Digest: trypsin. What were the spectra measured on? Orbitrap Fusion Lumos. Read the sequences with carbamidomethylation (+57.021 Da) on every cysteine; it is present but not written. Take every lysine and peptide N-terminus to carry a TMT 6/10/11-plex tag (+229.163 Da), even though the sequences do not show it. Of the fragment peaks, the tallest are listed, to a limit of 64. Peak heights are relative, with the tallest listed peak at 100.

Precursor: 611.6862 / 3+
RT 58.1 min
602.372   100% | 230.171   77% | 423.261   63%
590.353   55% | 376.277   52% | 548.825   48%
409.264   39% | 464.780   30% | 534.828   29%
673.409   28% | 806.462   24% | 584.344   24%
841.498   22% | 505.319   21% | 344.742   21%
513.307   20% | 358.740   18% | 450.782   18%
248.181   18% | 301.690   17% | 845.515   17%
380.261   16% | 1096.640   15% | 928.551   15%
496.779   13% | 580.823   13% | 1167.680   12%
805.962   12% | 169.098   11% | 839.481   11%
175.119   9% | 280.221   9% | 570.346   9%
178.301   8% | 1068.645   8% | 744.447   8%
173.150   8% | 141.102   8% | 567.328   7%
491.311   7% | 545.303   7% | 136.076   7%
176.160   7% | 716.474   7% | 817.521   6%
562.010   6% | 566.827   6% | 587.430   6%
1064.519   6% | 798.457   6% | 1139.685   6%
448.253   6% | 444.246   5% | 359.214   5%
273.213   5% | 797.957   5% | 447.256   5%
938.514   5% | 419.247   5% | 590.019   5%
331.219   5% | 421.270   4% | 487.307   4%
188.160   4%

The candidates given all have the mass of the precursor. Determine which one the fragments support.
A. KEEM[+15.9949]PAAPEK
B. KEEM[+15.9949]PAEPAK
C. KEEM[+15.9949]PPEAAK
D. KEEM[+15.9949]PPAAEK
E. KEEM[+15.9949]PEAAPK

Option: A; peptide: KEEM[+15.9949]PAAPEK.

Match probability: 99%
Assignments:
230.171,tag ion
301.690,y3++
358.740,b2++
376.277,y1
423.261,b3++
487.307,y2-H2O
496.779,b4++
505.319,y2
545.303,b5++
580.823,b6++
587.430,b1
590.353,precursor-CH4SO+++
602.372,y3
673.409,y4
716.474,b2
744.447,y5
817.521,a3
841.498,y6
845.515,b3
928.551,b4-CH4SO
1096.640,b6-CH4SO
1167.680,b7-CH4SO